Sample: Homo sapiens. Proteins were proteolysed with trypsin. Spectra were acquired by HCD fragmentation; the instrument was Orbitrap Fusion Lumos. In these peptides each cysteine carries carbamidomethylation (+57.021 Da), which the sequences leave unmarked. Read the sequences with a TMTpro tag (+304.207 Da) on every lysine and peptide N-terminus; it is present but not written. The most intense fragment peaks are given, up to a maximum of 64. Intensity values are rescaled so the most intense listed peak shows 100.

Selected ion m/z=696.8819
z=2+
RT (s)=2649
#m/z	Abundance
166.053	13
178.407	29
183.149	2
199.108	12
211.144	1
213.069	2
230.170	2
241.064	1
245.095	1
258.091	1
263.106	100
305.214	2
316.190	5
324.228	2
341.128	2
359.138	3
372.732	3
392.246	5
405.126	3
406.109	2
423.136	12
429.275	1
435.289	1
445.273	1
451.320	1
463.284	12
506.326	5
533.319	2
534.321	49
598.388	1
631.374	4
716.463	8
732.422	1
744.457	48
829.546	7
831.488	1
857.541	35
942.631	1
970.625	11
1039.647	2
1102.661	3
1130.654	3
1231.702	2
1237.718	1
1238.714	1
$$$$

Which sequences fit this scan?
SAAPLIICPM(+15.99) (0.99)

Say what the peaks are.
- y1+, 166.053
- int PL-CO, 183.149
- y2-CH4SO+, 199.108
- int PL, 211.144
- y2-H2O+, 245.095
- int CP, 258.091
- y2+, 263.106
- tag ion, 305.214
- int PLI, 324.228
- y3-CH4SO+, 359.138
- b1+, 392.246
- y3-H2O+, 405.126
- y3+, 423.136
- a2+, 435.289
- b2-H2O+, 445.273
- b2+, 463.284
- a3+, 506.326
- b3+, 534.321
- b4+, 631.374
- a5+, 716.463
- b5+, 744.457
- a6+, 829.546
- b6+, 857.541
- a7+, 942.631
- b7+, 970.625
- a8+, 1102.661
- b8+, 1130.654

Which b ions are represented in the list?
b1, b2, b3, b4, b5, b6, b7 and b8.

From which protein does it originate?
Zinc finger protein RFP (TRIM27, P14373), residues 483 to 492.

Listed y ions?
y1, y2 and y3.

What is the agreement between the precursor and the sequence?
+1.1 ppm, based on a calculated m/z of 696.8811.